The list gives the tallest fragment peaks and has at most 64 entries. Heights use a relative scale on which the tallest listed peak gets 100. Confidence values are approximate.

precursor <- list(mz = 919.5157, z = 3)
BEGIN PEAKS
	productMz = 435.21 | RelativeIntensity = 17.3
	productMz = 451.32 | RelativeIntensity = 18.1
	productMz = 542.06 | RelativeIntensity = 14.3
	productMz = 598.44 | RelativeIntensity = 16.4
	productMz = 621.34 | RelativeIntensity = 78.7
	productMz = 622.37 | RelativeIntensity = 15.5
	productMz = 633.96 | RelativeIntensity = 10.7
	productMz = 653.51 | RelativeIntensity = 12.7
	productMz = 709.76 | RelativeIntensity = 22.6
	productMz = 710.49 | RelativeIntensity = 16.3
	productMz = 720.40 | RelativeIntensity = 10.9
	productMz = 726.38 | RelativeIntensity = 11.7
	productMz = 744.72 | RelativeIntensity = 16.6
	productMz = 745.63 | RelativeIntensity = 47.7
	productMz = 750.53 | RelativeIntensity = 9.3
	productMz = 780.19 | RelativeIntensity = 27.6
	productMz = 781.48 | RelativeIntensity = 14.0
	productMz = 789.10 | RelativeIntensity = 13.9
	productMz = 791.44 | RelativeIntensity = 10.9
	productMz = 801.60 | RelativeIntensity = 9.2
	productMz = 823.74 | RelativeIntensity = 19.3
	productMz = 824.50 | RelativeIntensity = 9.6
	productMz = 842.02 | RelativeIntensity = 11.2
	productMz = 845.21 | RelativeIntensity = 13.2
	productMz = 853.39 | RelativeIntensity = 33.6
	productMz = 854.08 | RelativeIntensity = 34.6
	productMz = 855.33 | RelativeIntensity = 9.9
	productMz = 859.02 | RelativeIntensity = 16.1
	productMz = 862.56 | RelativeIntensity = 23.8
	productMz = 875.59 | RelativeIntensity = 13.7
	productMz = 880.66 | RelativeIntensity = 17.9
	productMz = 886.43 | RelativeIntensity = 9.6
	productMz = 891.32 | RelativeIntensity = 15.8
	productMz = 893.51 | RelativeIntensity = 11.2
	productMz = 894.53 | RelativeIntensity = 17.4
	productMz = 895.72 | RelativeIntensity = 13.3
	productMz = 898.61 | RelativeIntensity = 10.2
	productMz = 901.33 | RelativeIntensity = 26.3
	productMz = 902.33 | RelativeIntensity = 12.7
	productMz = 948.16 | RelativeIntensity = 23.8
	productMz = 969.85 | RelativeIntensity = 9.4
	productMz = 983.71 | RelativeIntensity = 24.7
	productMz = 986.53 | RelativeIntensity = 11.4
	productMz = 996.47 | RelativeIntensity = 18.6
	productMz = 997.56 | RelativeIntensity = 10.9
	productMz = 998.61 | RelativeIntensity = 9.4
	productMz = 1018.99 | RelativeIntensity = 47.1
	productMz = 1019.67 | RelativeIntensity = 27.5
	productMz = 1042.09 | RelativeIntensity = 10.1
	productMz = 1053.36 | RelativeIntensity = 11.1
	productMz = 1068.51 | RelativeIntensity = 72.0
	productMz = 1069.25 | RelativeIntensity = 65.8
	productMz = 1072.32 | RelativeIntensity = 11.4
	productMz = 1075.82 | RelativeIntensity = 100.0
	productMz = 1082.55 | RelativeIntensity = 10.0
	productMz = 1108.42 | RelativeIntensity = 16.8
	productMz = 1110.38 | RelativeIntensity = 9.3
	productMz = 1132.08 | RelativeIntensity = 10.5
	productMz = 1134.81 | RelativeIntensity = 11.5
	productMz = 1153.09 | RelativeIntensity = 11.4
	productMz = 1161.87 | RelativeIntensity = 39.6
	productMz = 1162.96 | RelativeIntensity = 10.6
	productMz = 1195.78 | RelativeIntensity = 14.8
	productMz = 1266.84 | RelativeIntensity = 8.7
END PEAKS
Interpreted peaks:
ion	m/z
y3	435.21
y4	621.34
y4 M+1	622.37
y5	720.40
b5	744.72
y13(2+)	745.63
y14(2+)	781.48
y6	791.44
b6	801.60
b15(2+)	842.02
y7	862.56
b7-18	880.66
y16(2+)	894.53
b7 or b16(2+)	898.61
b17(2+)	948.16
b18(2+)	983.71
b19(2+)	1018.99
b20(2+)	1068.51
b9	1082.55
y22(2+)	1134.81
b21(2+)	1161.87
b10	1195.78
b11	1266.84
Best hit: [+304.2071]-ALLAAGPALIAN[+0.9840]GDELVAAVWPYR
Confidence in the match: 90%
Modified residues: a TMTpro tag on the N-terminus and deamidation on N12
Calculated mass: 2755.5233 Da
Matched intensity: 42%
Bonds covered: 13 of 23
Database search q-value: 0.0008
Protein: Endoplasmic reticulum transmembrane helix translocase (ATP13A1, Q9HD20)
Residues: 34-57

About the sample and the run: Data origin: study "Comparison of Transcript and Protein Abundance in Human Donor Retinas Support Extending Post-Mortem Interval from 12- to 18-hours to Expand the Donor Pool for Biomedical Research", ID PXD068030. organism=Homo sapiens. Peptides were produced with trypsin as the protease. Acquired on Orbitrap Eclipse with CID. Fragment masses are of low resolution, good to about 0.5 m/z.